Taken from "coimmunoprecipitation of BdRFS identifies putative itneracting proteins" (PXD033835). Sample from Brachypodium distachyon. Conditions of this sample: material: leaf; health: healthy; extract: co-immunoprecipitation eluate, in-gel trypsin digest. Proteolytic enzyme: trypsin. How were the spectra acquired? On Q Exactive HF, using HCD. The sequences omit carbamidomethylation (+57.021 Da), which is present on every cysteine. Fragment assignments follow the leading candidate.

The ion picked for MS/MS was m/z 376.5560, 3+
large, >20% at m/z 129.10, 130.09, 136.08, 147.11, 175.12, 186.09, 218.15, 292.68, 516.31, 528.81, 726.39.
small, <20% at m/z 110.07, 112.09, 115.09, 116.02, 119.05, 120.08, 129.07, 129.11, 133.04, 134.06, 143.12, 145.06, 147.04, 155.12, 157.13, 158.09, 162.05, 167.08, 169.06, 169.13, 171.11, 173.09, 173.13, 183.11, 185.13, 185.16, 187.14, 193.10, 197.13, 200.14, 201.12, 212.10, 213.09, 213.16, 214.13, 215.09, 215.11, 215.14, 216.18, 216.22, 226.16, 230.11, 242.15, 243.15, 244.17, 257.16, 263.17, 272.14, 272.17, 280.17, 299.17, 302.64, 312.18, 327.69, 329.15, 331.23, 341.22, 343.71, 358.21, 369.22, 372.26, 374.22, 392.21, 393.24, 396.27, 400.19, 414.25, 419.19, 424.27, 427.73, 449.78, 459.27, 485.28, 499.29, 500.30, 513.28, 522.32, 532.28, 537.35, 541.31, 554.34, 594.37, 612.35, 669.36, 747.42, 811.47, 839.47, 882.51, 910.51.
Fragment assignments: 147.11 -> y1 | 218.15 -> y2 | 331.23 -> y3 | 516.31 -> y5 | 500.30 -> y9 2+ | 528.81 -> y10 2+ | 129.07 -> b2 | 400.19 -> b4 | 513.28 -> b5 | 612.35 -> b6 | 669.36 -> b7 | 910.51 -> b9 | 129.10 -> y1-H2O | 130.09 -> y1-NH3 | 200.14 -> y2-H2O | 201.12 -> y2-NH3 | 499.29 -> y5-NH3 | 485.28 -> a5 | 299.17 -> int(GQI) | 329.15 -> int(GDR) | 112.09 -> imm(R-NH3) | 129.11 -> imm(R)
Match: AGDRLVGQIAK, probability 0.98
PTMs: none | Theoretical neutral mass: 1126.6459 Da | Bonds covered: 9 of 10 | Source protein: Uncharacterized protein (LOC100825296, I1HKJ4) | Location: 90-100 | Residues whose order the peaks leave open: D3-R4